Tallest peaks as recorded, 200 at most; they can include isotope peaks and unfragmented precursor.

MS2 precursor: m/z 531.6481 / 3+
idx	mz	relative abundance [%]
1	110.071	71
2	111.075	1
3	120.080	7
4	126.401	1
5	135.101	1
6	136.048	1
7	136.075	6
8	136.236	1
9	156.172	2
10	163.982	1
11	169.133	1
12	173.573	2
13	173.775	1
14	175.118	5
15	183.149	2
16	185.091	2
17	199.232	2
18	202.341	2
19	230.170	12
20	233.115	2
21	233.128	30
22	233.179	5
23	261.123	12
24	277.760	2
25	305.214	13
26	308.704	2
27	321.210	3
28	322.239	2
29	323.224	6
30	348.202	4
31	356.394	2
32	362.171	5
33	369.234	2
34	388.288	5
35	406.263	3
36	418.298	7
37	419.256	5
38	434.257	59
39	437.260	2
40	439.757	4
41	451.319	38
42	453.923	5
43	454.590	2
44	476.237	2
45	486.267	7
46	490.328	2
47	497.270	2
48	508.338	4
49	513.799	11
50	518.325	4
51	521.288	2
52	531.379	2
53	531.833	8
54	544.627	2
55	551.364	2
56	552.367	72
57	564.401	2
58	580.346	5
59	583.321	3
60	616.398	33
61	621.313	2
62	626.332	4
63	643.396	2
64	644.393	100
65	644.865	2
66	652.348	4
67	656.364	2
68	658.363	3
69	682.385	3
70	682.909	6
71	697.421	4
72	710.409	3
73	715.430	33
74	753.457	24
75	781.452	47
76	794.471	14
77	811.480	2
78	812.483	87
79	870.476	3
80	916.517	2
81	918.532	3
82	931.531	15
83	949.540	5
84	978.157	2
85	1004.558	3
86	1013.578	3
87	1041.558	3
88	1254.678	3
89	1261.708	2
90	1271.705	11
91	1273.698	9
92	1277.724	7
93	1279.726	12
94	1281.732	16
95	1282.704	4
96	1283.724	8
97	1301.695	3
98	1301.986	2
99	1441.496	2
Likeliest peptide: [TMTpro]-EPIHPYTK[TMTpro] 0.99
Monoisotopic mass: 1591.9219 Da
Matched intensity: 72%
Bonds covered: 6 of 7
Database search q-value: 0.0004
Measured neutral mass: 1591.922 Da
Peaks accounted for:
644.393 b3
812.483 y4
552.367 y2
110.071 Imm-H
434.257 b1
781.452 b4
451.319 y1
715.430 y3
616.398 a3
233.128 internal-PY-CO
753.457 a4
931.531 y5-H2O
794.471 y4-H2O
305.214 whole tag
261.123 internal-PY
136.075 Imm-Y
580.346 y7^2+
362.171 internal-PYT
949.540 y5
348.202 internal-PIH
697.421 y3-H2O
439.757 b5^2+
406.263 a1
1013.578 a6
1041.558 b6
521.288 b6^2+
111.075 Imm-H iso1

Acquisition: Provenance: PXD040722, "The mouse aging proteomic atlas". Sampled organism(s): Mus musculus. The sample: strain: C57BL/6J; genotype: wild type; mixed in run: ages 6, 15, 24 and 30 months. The protease used was trypsin. Instrument of acquisition: Orbitrap Fusion Lumos.